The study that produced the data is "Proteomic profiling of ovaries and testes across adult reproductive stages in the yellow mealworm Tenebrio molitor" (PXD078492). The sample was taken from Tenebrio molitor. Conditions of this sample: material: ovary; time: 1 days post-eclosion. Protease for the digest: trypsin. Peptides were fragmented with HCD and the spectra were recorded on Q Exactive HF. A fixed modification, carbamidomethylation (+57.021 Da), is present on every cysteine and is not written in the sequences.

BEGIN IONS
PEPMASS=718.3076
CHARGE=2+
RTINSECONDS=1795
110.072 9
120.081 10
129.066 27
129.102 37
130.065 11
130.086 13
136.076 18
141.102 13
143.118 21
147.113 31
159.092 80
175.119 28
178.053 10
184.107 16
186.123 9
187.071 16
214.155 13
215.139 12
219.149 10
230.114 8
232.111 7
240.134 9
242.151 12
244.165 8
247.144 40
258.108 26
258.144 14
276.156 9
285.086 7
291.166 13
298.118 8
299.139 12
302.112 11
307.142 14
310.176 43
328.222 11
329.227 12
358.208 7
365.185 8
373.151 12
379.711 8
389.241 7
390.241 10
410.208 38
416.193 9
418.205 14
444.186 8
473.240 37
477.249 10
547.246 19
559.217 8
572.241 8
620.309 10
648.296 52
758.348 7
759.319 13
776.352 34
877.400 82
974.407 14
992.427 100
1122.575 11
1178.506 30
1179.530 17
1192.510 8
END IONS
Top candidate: AGEWDTQTENER, 99%
PTMs: none
Formula: C58H86N18O25
Calculated mass: 1434.6012 Da
Mass error: -0.4 ppm
Precursor neutral mass: 1434.601 Da
Order not shown by the fragments: A1-G2, N10-E11
Peak labels: {"129.066": "b2", "159.092": "imm(W)", "175.119": "y1", "187.071": "internal GE", "230.114": "a3", "258.108": "b3", "302.112": "internal WD", "373.151": "internal GEW", "416.193": "a4", "418.205": "y3", "444.186": "b4", "547.246": "y4", "559.217": "b5", "648.296": "y5", "758.348": "y6-18", "759.319": "y6-17", "776.352": "y6", "877.400": "y7", "992.427": "y8", "1178.506": "y9"}